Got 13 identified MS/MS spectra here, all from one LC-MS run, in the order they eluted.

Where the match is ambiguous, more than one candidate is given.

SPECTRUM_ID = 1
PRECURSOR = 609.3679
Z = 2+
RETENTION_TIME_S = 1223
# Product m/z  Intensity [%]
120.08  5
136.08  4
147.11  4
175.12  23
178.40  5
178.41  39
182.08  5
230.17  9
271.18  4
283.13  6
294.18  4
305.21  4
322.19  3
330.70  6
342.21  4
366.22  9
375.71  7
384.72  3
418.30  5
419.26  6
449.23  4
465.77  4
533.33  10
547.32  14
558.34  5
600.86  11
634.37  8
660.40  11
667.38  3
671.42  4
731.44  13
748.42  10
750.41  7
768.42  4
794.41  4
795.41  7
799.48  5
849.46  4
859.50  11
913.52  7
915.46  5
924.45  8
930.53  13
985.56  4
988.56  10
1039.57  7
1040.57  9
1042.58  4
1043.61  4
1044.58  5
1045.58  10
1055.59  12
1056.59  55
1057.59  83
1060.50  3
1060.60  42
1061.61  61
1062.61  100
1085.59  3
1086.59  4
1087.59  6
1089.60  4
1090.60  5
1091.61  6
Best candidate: [TMTpro]-NQLAQALR
Match confidence: high, 99%
Alternative assignments: none found
Protein match: Nonsense-mediated mRNA decay factor SMG8 (SMG8, Q8ND04)
Neutral mass: 1216.721 Da
Residues the ladder does not order: none
Matched peaks:
  175.12 y1
  547.32 b2
  930.53 b6
  731.44 b4
  660.40 b3
  600.86 precursor-NH3++
  859.50 b5
  419.26 b1
  799.48 y7
  558.34 y5
  671.42 y6
  271.18 y2-NH3
  305.21 cleaved tag
  1043.61 b7
  342.21 y3-NH3

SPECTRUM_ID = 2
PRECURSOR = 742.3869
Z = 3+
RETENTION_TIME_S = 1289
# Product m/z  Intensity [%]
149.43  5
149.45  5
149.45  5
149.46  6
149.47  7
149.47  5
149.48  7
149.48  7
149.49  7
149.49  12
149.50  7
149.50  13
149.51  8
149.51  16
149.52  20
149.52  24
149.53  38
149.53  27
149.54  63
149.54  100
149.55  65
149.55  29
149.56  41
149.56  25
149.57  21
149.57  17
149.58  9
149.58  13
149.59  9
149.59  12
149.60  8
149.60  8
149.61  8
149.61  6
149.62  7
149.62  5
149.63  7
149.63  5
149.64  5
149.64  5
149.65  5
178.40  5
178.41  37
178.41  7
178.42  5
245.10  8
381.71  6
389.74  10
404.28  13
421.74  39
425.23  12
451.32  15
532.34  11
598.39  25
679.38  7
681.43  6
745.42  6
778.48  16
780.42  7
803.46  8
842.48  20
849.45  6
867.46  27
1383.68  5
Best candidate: [TMTpro]-VQM[Oxidation]TSPSSTGSPM[Oxidation]FK[TMTpro]
Match confidence: high, 99%
Alternative assignments: none found
Protein match: Nuclear pore complex protein Nup153 (NUP153, P49790)
Neutral mass: 2224.139 Da
Residues the ladder does not order: P6-S11
Matched peaks:
  421.74 y4++
  867.46 b5
  598.39 y2
  842.48 y4
  778.48 y4-CH4SO
  451.32 y1
  404.28 b1
  532.34 b2
  389.74 y4-CH4SO++
  803.46 b5-CH4SO
  780.42 b4
  679.38 b3
  681.43 y3-CH4SO
  849.45 b5-H2O
  745.42 y3
  1383.68 b11

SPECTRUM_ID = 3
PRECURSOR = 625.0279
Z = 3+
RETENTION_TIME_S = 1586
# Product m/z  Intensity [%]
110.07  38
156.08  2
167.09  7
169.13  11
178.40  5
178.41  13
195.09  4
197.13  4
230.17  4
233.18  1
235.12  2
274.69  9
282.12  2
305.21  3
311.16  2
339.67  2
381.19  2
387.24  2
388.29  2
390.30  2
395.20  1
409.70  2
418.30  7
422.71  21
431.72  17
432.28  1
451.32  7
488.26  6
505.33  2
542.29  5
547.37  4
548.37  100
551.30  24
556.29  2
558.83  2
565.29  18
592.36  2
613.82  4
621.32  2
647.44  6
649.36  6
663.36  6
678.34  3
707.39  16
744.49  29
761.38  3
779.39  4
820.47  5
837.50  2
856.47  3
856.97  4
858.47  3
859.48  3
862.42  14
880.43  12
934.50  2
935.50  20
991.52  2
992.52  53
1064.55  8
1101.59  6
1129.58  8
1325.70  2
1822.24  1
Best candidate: [TMTpro]-ISSDLDGHPVPK[TMTpro]
Match confidence: high, 99%
Alternative assignments: none found
Protein match: Transketolase (TKT, P29401)
Neutral mass: 1872.062 Da
Residues the ladder does not order: none
Matched peaks:
  548.37 y2
  992.52 b7
  110.07 Imm-H
  744.49 y4
  935.50 b6
  565.29 b8++
  707.39 b4
  169.13 internal PV-CO
  274.69 y2++
  1129.58 b8
  418.30 b1
  167.09 internal GH-CO
  451.32 y1
  647.44 y3
  1101.59 a8
  663.36 b10++
  820.47 b5
  197.13 internal PV
  613.82 b9++
  195.09 internal GH
  305.21 cleaved tag
  505.33 b2
  235.12 internal HP
  592.36 b3
  1325.70 b10
  390.30 a1
  556.29 b8-H2O++

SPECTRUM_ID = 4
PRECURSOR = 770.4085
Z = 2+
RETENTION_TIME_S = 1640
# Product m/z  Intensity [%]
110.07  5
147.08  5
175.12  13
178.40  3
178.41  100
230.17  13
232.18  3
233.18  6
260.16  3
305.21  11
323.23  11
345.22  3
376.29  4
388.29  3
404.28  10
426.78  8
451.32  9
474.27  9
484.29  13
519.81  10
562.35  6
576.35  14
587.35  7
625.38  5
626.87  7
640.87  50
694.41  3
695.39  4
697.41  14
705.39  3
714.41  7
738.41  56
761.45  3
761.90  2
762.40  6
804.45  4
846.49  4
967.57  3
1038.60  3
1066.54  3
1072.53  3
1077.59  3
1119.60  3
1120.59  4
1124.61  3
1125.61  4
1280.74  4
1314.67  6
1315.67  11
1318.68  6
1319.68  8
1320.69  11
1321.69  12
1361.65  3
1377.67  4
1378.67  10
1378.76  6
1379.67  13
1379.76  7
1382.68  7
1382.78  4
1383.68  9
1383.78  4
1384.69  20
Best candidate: [TMTpro]-TNANVFDEAVR
Match confidence: fairly high, 90%
Alternative assignments: none found
Protein match: F-box DNA helicase 1 (FBH1, Q8NFZ0)
Neutral mass: 1538.802 Da
Residues the ladder does not order: T1-N4, F6-D7, A9-V10
Matched peaks:
  175.12 y1
  305.21 cleaved tag
  474.27 y4
  804.45 b5
  1066.54 b7
  705.39 b4
  345.22 y3
  761.90 precursor-NH3++

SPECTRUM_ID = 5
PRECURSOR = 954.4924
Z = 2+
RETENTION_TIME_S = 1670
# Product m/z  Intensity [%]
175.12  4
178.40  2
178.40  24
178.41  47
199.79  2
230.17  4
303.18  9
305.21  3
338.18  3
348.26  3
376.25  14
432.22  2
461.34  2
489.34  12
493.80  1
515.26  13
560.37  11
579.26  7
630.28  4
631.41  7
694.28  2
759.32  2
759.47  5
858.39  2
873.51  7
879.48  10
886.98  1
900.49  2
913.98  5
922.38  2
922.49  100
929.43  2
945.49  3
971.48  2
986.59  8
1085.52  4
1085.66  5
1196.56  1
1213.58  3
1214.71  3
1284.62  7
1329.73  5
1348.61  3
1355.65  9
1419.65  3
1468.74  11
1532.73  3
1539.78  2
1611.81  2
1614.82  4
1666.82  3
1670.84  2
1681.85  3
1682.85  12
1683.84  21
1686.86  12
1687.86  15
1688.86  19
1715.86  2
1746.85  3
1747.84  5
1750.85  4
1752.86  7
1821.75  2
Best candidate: [TMTpro]-ALAAQNIVEDM[Oxidation]EQR
Match confidence: high, 99%
Alternative assignments: none found
Protein match: UDP-N-acetylhexosamine pyrophosphorylase (UAP1, Q16222)
Neutral mass: 1906.970 Da
Residues the ladder does not order: none
Matched peaks:
  922.49 precursor-CH4SO++
  376.25 b1
  515.26 y4-CH4SO
  489.34 b2
  560.37 b3
  1468.74 y13-CH4SO
  1355.65 y12-CH4SO
  303.18 y2
  986.59 b7
  873.51 b6
  1284.62 y11-CH4SO
  631.41 b4
  579.26 y4
  759.47 b5
  1329.73 b10
  1085.66 b8
  175.12 y1
  630.28 y10-H2O++
  1085.52 y9-CH4SO
  1213.58 y10-CH4SO
  348.26 a1
  1419.65 y12
  945.49 precursor-H2O++
  305.21 cleaved tag
  1532.73 y13
  1214.71 b9
  1348.61 y11
  858.39 y7-CH4SO
  694.28 y5
  922.38 y7
  432.22 y3
  759.32 y6-CH4SO
  461.34 a2
  971.48 y8-CH4SO
  1715.86 b13-H2O

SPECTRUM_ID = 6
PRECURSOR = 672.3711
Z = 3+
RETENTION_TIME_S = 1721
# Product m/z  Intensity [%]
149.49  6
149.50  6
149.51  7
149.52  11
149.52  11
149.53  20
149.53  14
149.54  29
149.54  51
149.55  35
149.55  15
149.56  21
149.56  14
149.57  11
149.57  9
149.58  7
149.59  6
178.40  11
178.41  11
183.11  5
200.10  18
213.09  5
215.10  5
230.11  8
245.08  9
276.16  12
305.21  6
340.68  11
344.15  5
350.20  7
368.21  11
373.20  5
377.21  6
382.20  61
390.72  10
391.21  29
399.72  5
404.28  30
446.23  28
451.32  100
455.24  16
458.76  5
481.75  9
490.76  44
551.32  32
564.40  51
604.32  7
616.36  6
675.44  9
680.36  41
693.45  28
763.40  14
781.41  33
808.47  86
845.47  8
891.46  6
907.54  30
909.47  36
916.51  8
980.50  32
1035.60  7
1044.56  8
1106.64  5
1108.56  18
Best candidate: [TMTpro]-VM[Oxidation]ETQAQVDELK[TMTpro]
Match confidence: high, 99%
Alternative assignments: none found
Protein match: Vesicle-associated membrane protein 7 (VAMP7, P51809)
Neutral mass: 2014.091 Da
Residues the ladder does not order: none
Matched peaks:
  451.32 y1
  808.47 y4
  564.40 y2
  680.36 b3
  909.47 b5
  781.41 b4
  551.32 b2
  980.50 b6
  907.54 y5
  404.28 b1
  693.45 y3
  1108.56 b7
  200.10 internal QA
  763.40 b4-H2O
  245.08 internal DE
  675.44 y3-H2O
  845.47 b5-CH4SO
  916.51 b6-CH4SO
  230.11 internal TQ
  1044.56 b7-CH4SO
  1035.60 y6
  616.36 b3-CH4SO
  305.21 cleaved tag
  891.46 b5-H2O
  1106.64 y7
  215.10 internal VD
  344.15 internal VDE

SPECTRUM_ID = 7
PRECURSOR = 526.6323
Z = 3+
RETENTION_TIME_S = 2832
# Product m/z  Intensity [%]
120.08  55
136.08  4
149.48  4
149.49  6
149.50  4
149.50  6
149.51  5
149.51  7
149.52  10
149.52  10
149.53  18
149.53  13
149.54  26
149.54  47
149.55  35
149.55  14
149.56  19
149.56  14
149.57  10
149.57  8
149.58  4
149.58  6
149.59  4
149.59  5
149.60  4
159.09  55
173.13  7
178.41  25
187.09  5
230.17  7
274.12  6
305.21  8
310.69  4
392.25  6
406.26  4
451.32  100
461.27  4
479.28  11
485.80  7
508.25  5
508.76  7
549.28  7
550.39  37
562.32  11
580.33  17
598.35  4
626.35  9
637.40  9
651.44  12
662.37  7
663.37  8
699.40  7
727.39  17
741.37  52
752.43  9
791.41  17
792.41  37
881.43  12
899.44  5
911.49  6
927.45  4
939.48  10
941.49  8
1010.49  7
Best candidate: [TMTpro]-TSSFVDWK[TMTpro]
Match confidence: high, 98%
Alternative assignments: none found
Protein match: AP-1 complex subunit sigma-3 (AP1S3, Q96PC3)
Neutral mass: 1576.875 Da
Residues the ladder does not order: none
Matched peaks:
  451.32 y1
  159.09 Imm-W
  120.08 Imm-F
  727.39 b4
  580.33 b3
  562.32 b3-H2O
  637.40 y2
  752.43 y3
  305.21 cleaved tag
  941.49 b6
  699.40 a4
  310.69 y2-NH3++
  406.26 b1

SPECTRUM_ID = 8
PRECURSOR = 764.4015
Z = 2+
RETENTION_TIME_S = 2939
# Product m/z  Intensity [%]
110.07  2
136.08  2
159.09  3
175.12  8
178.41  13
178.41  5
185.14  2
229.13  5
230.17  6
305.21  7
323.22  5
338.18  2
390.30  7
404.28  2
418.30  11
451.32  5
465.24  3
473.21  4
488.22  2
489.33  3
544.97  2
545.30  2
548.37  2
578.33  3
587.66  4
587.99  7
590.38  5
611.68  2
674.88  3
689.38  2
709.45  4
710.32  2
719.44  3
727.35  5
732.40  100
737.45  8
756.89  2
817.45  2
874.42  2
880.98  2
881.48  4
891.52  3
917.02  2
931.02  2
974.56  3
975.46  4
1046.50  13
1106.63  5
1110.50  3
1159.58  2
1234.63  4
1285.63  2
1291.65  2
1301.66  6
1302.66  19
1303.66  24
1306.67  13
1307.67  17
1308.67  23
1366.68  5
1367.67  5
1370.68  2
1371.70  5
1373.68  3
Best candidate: [TMTpro]-IATFPGM[Oxidation]WER
Match confidence: fairly high, 90%
Alternative assignments: none found
Protein match: Kynurenine--oxoglutarate transaminase 3 (KYAT3, Q6YP21)
Neutral mass: 1526.788 Da
Residues the ladder does not order: P5-G6, M7-E9
Matched peaks:
  732.40 precursor-CH4SO++
  1046.50 y9-CH4SO
  418.30 b1
  175.12 y1
  737.45 b4
  390.30 a1
  305.21 cleaved tag
  727.35 y6-CH4SO
  590.38 b3
  975.46 y8-CH4SO
  473.21 y3-NH3
  709.45 a4
  1110.50 y9
  489.33 b2
  891.52 b6
  974.56 b7-CH4SO
  719.44 b4-H2O
  159.09 Imm-W
  874.42 y7-CH4SO

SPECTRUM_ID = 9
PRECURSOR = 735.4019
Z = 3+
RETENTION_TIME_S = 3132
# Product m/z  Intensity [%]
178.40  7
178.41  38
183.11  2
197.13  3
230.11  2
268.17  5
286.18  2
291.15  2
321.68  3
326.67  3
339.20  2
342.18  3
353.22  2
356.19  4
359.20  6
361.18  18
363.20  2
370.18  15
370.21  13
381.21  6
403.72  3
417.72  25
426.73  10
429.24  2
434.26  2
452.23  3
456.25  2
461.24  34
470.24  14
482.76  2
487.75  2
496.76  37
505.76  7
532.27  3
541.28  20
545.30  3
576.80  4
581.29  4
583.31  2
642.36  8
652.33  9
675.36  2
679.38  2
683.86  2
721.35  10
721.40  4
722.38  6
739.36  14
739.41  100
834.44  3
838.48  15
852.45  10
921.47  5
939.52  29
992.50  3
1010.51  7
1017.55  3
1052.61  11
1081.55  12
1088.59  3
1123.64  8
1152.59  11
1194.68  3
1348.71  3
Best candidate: [TMTpro]-EM[Oxidation]ASLSAAAITVPPSVPSR
Match confidence: high, 99%
Alternative assignments: none found
Protein match: Protein diaphanous homolog 1 (DIAPH1, O60610)
Neutral mass: 2203.184 Da
Residues the ladder does not order: S6-A7, S15-V16, P17-R19
Matched peaks:
  739.41 y7
  939.52 y9
  838.48 y8
  739.36 b4
  370.21 y7++
  1081.55 b8
  1152.59 b9
  1052.61 y10
  721.35 b4-H2O
  852.45 b5
  652.33 b3
  642.36 y6
  1123.64 y11
  1010.51 b7
  722.38 y7-NH3
  381.21 internal VPPS
  359.20 y3
  921.47 b6-H2O
  268.17 internal AIT-H2O
  581.29 b2
  721.40 y7-H2O
  1194.68 y12
  992.50 b7-H2O
  834.44 b5-H2O
  1348.71 b11-H2O
  321.68 y6++
  1017.55 b8-CH4SO
  342.18 y3-NH3
  1088.59 b9-CH4SO
  197.13 internal VP
  545.30 y5
  434.26 b1
  230.11 internal SAA
  286.18 internal AIT
  675.36 b4-CH4SO

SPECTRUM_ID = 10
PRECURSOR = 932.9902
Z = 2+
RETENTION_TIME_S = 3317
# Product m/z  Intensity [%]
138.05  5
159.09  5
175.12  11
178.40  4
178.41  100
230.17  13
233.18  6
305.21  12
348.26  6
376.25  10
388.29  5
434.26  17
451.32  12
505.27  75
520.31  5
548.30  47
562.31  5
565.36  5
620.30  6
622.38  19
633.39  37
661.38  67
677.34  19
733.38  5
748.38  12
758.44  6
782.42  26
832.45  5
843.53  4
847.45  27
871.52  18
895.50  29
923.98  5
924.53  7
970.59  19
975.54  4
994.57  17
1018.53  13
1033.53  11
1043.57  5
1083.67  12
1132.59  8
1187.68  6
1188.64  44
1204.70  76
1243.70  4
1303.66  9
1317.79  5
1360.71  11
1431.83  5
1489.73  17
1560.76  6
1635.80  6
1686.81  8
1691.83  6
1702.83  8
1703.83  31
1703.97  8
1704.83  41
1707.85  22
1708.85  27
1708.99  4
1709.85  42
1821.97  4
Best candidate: [TMTpro]-AGEDAVWVLDSGSVR
Match confidence: high, 99%
Alternative assignments: none found
Protein match: Sulfhydryl oxidase 2 (QSOX2, Q6ZRP7)
Neutral mass: 1863.966 Da
Residues the ladder does not order: G2-E3, S11-V14
Matched peaks:
  505.27 y5
  1188.64 y11
  847.45 b6
  677.34 b4
  1489.73 y14
  1018.53 y9
  305.21 cleaved tag
  748.38 b5
  1033.53 b7
  175.12 y1
  1360.71 b10
  376.25 b1
  1303.66 y12
  1132.59 b8
  348.26 a1
  620.30 y6
  562.31 b3
  733.38 y7
  832.45 y8
  159.09 Imm-W
  923.98 precursor-H2O++

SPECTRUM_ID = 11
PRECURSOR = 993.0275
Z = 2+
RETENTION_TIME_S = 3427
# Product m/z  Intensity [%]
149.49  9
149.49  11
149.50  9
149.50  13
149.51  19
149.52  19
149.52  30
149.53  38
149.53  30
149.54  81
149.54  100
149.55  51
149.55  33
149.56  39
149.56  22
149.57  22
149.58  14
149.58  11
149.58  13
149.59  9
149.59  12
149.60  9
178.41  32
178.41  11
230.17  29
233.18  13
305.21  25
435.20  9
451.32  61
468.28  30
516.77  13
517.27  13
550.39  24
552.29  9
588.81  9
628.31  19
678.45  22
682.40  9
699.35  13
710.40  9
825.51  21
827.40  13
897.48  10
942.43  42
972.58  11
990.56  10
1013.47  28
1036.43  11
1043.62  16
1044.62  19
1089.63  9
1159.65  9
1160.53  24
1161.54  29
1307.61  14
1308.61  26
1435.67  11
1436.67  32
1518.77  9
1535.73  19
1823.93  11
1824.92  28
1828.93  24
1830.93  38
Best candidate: [TMTpro]-YC[Carbamidomethyl]AQDAFFQVK[TMTpro]
Match confidence: high, 99%
Alternative assignments: none found
Protein match: Delta(3,5)-Delta(2,4)-dienoyl-CoA isomerase, mitochondrial (ECH1, Q13011)
Neutral mass: 1984.040 Da
Residues the ladder does not order: none
Matched peaks:
  451.32 y1
  942.43 b5
  468.28 b1
  1161.54 b7 isotope
  1013.47 b6
  305.21 cleaved tag
  1160.53 b7
  550.39 y2
  678.45 y3
  825.51 y4
  1044.62 y6 isotope
  628.31 b2
  1043.62 y6
  1307.61 b8
  699.35 b3
  827.40 b4
  972.58 y5
  1435.67 b9

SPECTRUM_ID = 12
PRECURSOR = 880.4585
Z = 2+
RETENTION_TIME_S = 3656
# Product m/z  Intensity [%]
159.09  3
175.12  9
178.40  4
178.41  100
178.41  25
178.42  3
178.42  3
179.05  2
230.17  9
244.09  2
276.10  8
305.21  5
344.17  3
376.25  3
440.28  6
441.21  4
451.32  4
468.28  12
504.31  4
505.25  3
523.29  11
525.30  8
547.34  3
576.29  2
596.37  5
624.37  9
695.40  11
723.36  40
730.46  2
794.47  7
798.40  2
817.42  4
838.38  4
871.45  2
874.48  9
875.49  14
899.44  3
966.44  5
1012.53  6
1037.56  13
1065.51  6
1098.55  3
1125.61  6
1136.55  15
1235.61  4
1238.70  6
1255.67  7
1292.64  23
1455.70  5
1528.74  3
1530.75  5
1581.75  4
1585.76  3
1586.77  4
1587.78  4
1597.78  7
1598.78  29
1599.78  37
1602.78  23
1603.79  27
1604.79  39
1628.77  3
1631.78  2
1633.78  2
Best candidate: [TMTpro]-YGVAVQDFAGSWR
Match confidence: high, 99%
Alternative assignments: none found
Protein match: Calmin (CLMN, Q96JQ2)
Neutral mass: 1758.902 Da
Residues the ladder does not order: G10-W12
Matched peaks:
  723.36 y6
  1292.64 y12
  1136.55 y10
  1037.56 b7
  468.28 b1
  695.40 b4
  624.37 b3
  175.12 y1
  525.30 b2
  1255.67 b9
  794.47 b5
  440.28 a1
  1065.51 y9
  596.37 a3
  966.44 y8
  305.21 cleaved tag
  838.38 y7
  1235.61 y11
  159.09 Imm-W
  344.17 y2-NH3
  505.25 y4
  576.29 y5
  871.45 precursor-H2O++

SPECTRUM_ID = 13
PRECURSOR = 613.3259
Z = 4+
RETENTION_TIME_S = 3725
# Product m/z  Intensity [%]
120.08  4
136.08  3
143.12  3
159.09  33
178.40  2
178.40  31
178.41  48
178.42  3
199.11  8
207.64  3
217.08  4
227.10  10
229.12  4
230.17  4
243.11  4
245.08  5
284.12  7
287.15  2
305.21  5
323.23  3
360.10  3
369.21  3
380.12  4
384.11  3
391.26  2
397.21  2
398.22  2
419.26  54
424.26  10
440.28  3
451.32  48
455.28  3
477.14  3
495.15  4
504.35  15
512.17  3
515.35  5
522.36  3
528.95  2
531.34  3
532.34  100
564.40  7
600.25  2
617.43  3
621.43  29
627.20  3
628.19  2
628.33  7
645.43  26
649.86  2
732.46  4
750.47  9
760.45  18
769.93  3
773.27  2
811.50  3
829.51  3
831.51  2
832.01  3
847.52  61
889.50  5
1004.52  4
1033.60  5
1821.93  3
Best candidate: [TMTpro]-NLIDEDGNNQWPEGLK[TMTpro]
Match confidence: high, 99%
Alternative assignments: none found
Protein match: Importin-5 (IPO5, O00410)
Neutral mass: 2449.274 Da
Residues the ladder does not order: G7-Q10
Matched peaks:
  532.34 b2
  847.52 y5
  419.26 b1
  451.32 y1
  159.09 Imm-W
  621.43 y3
  645.43 b3
  760.45 b4
  504.35 a2
  424.26 y5++
  227.10 internal PE
  750.47 y4
  199.11 internal PE-CO
  284.12 internal PEG
  564.40 y2
  245.08 internal DE
  889.50 b5
  1033.60 y6
  305.21 cleaved tag
  243.11 internal NQ
  217.08 internal DE-CO
  229.12 internal ID
  1004.52 b6
  732.46 y4-H2O
  360.10 internal DED
  617.43 a3
  829.51 y5-H2O
  391.26 a1
  397.21 internal PEGL

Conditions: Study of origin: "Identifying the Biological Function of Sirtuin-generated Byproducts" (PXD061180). Origin (species): Homo sapiens. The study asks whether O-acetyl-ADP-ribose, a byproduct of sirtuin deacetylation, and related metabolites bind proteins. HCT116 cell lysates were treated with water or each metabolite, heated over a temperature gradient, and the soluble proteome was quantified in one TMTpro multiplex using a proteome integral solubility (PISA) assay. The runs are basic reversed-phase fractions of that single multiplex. Conditions of this sample: strain: HCT116; material: cell lysate; extract: soluble fraction after 48-58 °C heat gradient; multiplexed treatments: water control, O-acetyl-ADP-ribose, ADP-ribose, nicotinamide, NAD, AMP (1 mM each). Cleavage enzyme: trypsin. Fragmentation by HCD; spectra measured on Orbitrap Fusion Lumos.